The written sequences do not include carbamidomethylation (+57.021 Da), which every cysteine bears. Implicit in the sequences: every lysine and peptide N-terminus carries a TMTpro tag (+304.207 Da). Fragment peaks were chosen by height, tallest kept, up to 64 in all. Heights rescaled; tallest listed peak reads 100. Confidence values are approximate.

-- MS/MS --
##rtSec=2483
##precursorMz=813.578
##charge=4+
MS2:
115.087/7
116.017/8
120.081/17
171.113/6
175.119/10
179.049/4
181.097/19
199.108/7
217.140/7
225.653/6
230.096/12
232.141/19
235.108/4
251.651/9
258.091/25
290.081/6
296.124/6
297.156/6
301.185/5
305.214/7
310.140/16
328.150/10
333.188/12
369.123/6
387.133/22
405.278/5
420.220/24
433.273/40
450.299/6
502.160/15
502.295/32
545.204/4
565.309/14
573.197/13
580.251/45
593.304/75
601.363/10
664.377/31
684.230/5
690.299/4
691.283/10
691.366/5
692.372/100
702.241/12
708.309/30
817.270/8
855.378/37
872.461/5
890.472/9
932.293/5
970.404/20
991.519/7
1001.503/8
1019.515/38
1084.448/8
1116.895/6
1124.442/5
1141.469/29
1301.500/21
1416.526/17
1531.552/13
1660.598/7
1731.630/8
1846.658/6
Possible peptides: {"QCVPTEPCEDAEDDCGNDFQCSTGR": "almost certain"}
Chemical formula: C121[13C]7H196N36[15N]2O53S4; Monoisotopic mass: 3250.2868 Da; Bond coverage: 21 of 24; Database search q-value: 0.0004; Protein match: Complement component C9 (C9, P02748); Location: 87-111; Protein's organism: Homo sapiens; Order not shown by the fragments: P4-T5, P7-E9
Assignments:
- y1 +R, 175.119
- y2 +G, 232.141
- y3 +T, 333.188
- y4 +S, 420.220
- y5 +C, 580.251
- y6 +Q, 708.309
- y7 +F, 855.378
- y8 +D, 970.404
- y9 +N, 1084.448
- y10 +G, 1141.469
- y11 +C, 1301.500
- y12 +D, 1416.526
- y13 +D, 1531.552
- y14 +E, 1660.598
- y15 +A, 1731.630
- y16 +D, 1846.658
- y19++ +PCE, 1116.895
- b1 +Q, 433.273
- b2 +C, 593.304
- b3 +V, 692.372
- b5 +PT, 890.472
- b6 +E, 1019.515
- y6-H2O, 690.299
- y6-NH3, 691.283
- y10-NH3, 1124.442
- b5-H2O, 872.461
- b6-H2O, 1001.503
- a1, 405.278
- a2, 565.309
- a3, 664.377
- a6, 991.519
- internal-PT-CO, 171.113
- internal-PT-H2O, 181.097
- internal-PT, 199.108
- internal-PC-CO, 230.096
- internal-PC, 258.091
- internal-CE, 290.081
- internal-PTE-H2O, 310.140
- internal-PTE, 328.150
- internal-EPC-H2O, 369.123
- internal-EPC, 387.133
- internal-PCED, 502.160
- internal-PCEDA, 573.197
- internal-PCEDAE, 702.241
- imm(F), 120.081
- cleaved tag, 305.214

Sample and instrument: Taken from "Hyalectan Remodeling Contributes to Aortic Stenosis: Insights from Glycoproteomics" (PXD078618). The sample analysed here came from Homo sapiens. Experimental condition: material: aortic valve leaflet; extract: guanidine HCl extract, glycopeptide enriched (HILIC-Z); multiplexed groups: control valve, noncalcified and calcified regions of diseased valve, pooled reference. Cleavage enzyme: trypsin. The peptide ions were fragmented by HCD; the mass spectrometer was Orbitrap Ascend.